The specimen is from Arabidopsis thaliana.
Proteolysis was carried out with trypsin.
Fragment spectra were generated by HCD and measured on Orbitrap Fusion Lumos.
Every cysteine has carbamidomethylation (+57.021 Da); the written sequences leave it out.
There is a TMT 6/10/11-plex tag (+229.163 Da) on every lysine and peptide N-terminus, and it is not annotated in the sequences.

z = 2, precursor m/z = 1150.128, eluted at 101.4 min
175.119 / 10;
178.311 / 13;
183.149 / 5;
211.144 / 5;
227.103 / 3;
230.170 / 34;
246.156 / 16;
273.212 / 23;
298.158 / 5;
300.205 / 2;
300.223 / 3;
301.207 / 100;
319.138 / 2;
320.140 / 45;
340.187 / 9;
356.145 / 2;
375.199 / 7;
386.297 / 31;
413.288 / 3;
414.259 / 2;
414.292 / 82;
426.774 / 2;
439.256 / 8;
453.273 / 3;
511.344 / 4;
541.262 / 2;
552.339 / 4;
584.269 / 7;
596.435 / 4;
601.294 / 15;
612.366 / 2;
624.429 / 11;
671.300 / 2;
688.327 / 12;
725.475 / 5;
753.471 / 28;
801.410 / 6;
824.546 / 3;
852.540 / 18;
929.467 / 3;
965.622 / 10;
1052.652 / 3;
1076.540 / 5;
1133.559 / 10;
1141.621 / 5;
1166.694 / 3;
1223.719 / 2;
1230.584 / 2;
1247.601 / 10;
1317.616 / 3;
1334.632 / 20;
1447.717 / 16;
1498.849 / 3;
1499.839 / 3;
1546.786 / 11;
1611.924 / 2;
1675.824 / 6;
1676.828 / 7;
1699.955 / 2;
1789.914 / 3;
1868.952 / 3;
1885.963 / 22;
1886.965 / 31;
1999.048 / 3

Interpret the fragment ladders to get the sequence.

Neutral mass 2298.241 Da (precursor m/z 1150.128, 2+).

y series, C-terminal end first, starting from the mass of water plus a proton (19.018):
y1 175.119: +156.101 = R
y2 246.156: +71.037 = A
y3 375.199: +129.043 = E
y5 601.294: +226.095 = a gap, perhaps E + P
y6 688.327: +87.033 = S
y7 801.410: +113.083 = L/I
y8 929.467: +128.057 = Q
y9 1076.540: +147.073 = F
y10 1133.559: +57.019 = G
y11 1247.601: +114.042 = N
y12 1334.632: +87.031 = S
y13 1447.717: +113.085 = L/I
y14 1546.786: +99.069 = V
y15 1675.824: +129.038 = E
y17 1885.963: +210.139 = a gap, perhaps L/I + P
y18 1999.048: +113.085 = L/I
From the final y ion to the full peptide (MH+): 300.20 = A with the terminal +229.16

b ions in order from the N-terminus, measured from a proton (1.007):
b1 301.207: +300.200 = A with the terminal +229.16
b2 414.292: +113.085 = L/I
b3 511.344: +97.052 = P
b4 624.429: +113.085 = L/I
b5 753.471: +129.042 = E
b6 852.540: +99.069 = V
b7 965.622: +113.082 = L/I
b8 1052.652: +87.030 = S
b9 1166.694: +114.042 = N
b10 1223.719: +57.025 = G
b12 1498.849: +275.130 = a gap, perhaps F + Q
b13 1611.924: +113.075 = L/I

Sequence with mass gaps: ALPLEVLSNGFQLS[226.095]EAR. Mass does not tell L from I, so L stands for either.

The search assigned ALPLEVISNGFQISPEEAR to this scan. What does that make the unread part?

PE accounts for the 226.095 gap (calc. 226.095).
Total: 2298.242 Da calculated, 2298.241 Da from the precursor.

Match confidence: confident
Fragment assignments: 175.119 (y1) | 183.149 (internal LP-CO) | 211.144 (internal LP) | 227.103 (internal PE) | 230.170 (tag ion) | 246.156 (y2) | 273.212 (a1) | 301.207 (b1) | 319.138 (internal NGF) | 340.187 (internal PLE) | 356.145 (internal PEE) | 375.199 (y3) | 386.297 (a2) | 414.292 (b2) | 439.256 (internal PLEV) | 453.273 (internal LPLE) | 511.344 (b3) | 552.339 (internal PLEVI) | 584.269 (y5-NH3) | 596.435 (a4) | 601.294 (y5) | 624.429 (b4) | 671.300 (y6-NH3) | 688.327 (y6) | 725.475 (a5) | 753.471 (b5) | 801.410 (y7) | 824.546 (a6) | 852.540 (b6) | 929.467 (y8) | 965.622 (b7) | 1052.652 (b8) | 1076.540 (y9) | 1133.559 (y10) | 1141.621 (parent-NH3²⁺) | 1166.694 (b9) | 1223.719 (b10) | 1230.584 (y11-NH3) | 1247.601 (y11) | 1317.616 (y12-NH3) | 1334.632 (y12) | 1447.717 (y13) | 1498.849 (b12) | 1546.786 (y14) | 1611.924 (b13) | 1675.824 (y15) | 1676.828 (y15 13C) | 1868.952 (y17-NH3) | 1885.963 (y17) | 1886.965 (y17 13C) | 1999.048 (y18)